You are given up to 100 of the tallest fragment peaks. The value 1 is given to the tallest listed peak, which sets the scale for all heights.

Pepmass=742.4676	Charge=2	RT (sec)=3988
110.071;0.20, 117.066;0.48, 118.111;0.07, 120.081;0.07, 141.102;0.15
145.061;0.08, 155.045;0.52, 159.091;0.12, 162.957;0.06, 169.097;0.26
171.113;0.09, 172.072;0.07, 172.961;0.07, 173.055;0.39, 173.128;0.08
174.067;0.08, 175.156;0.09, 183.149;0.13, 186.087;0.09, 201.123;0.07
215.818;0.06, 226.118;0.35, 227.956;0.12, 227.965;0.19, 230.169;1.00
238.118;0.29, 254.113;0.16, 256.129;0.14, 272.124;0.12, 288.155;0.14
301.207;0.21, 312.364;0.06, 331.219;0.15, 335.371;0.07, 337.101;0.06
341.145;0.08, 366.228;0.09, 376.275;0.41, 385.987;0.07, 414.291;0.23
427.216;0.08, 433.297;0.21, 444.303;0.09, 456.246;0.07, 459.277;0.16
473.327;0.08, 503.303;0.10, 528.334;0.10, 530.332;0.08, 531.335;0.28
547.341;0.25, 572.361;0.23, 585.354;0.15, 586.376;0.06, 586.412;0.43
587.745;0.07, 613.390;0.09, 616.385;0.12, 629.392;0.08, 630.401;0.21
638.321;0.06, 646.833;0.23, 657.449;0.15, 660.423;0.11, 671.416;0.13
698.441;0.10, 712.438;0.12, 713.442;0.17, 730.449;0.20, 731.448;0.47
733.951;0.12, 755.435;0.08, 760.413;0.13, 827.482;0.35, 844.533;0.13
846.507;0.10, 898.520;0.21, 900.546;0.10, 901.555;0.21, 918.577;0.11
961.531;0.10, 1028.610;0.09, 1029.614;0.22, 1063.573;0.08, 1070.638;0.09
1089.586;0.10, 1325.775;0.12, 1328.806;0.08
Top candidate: [TMT6plex]-ALNGLEAPLK[TMT6plex] [very high]
Chemical formula: C62[13C]8H120N14[15N]2O18
Precursor mass error: +2.1 ppm
Matched intensity: 25%
Backbone bonds with an ion: 8 of 9
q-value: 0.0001
From protein: Huntingtin interacting protein 1 (Hip1, Q8MQJ8)
Species: Drosophila melanogaster
Order not fixed by the main ion series: P8-L9
Peak identities:
cleaved tag 230.169
y3 586.412
y1 376.275
b6 827.482
b2 414.291
b1 301.207
b7 898.520
b4 585.354
y4 657.449
prec-NH3^2+ 733.951
b3 528.334
b5 698.441
y8 1070.638

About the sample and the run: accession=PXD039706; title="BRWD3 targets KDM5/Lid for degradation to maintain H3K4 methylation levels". The sample originates from Drosophila melanogaster. Sample conditions: material: embryos; time: 18-24 h after egg laying; extract: anti-HA immunoprecipitation; mixed conditions: BRWD3-HA IP and Oregon-R control IP, 3 replicates each. The enzyme used for digestion was trypsin. These are HCD spectra acquired on Orbitrap Fusion.